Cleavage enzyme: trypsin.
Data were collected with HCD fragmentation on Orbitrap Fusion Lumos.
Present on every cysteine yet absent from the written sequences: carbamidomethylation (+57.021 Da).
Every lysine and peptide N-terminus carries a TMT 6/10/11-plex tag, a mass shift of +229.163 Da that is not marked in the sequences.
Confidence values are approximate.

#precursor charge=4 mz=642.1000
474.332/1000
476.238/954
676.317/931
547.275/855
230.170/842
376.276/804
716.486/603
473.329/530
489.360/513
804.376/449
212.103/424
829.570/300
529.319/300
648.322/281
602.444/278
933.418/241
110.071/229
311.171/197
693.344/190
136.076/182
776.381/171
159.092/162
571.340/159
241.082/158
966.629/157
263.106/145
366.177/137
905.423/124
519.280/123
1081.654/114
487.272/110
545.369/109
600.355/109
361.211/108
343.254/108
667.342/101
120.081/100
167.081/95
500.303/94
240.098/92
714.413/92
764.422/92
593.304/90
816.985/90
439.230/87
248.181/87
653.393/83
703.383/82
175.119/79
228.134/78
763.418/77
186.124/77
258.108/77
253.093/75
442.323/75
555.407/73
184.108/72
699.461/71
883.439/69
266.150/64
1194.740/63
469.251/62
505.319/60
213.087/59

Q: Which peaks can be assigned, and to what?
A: y1 = 376.276; y2 = 489.360; y3 = 602.444; y4 = 716.486; y5 = 829.570; y6 = 966.629; y7 = 1081.654; y8 = 1194.740; y12++ = 816.985; b1 = 361.211; b2 = 476.238; b3 = 547.275; b4 = 676.317; b5 = 804.376; b6 = 933.418; y4-NH3 = 699.461; y9-NH3++ = 653.393; a3 = 519.280; a4 = 648.322; a5 = 776.381; a6 = 905.423; PN-CO internal = 184.108; PN internal = 212.103; VQ internal = 228.134; EQ-H2O internal = 240.098; DH internal = 253.093; EQ internal = 258.108; PNV internal = 311.171; LDH internal = 366.177; PNVQ internal = 439.230; PNVQLD internal = 667.342; immonium H = 110.071; tag ion = 230.170

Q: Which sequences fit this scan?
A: {"MDAEQEPNVQLDHLNLLK": 0.99}

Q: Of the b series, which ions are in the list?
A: b1, b2, b3, b4, b5 and b6.